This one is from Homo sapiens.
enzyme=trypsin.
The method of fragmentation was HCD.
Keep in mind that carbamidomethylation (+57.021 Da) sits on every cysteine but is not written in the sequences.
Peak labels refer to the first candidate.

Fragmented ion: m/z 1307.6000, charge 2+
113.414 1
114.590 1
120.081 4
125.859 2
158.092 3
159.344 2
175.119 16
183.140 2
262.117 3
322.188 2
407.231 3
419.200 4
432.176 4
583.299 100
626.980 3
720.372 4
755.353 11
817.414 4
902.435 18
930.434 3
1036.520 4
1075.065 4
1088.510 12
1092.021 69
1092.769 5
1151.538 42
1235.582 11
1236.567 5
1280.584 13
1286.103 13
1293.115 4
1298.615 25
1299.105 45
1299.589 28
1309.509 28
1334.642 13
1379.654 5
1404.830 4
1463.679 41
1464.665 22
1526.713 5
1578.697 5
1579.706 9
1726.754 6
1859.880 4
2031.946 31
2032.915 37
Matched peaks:
* 175.119 = y1 +R
* 322.188 = y2 +F
* 583.299 = y4 +FN
* 755.353 = y6 +GD
* 902.435 = y7 +F
* 1088.510 = y8 +W
* 1235.582 = y9 +F
* 1334.642 = y10 +V
* 1463.679 = y11 +E
* 1578.697 = y12 +D
* 1092.021 = y17++
* 432.176 = b5
* 1036.520 = b10
* 1151.538 = b11 +D
* 1280.584 = b12 +E
* 1379.654 = b13 +V
* 1526.713 = b14 +F
* 1859.880 = b16 +WF
* 930.434 = b16++
* 2031.946 = b18 +GD
* 158.092 = y1-NH3
* 419.200 = y3-NH3
* 1298.615 = p-H2O++
* 1299.105 = p-NH3++
* 120.081 = immonium F
* 1579.706 = y12 M+1
Call: SSAADVTTRFDEVFWFGDFNFR
P(correct): 90%
Not ruled out: -
Elemental formula: C121H164N30O36
Precursor mass error: -2.7 ppm
Intensity explained: 73%
Cleavages seen: 11 of 21
Taxon: Homo sapiens
Order not shown by the fragments: S1-D5, V6-F10, G17-D18, F19-N20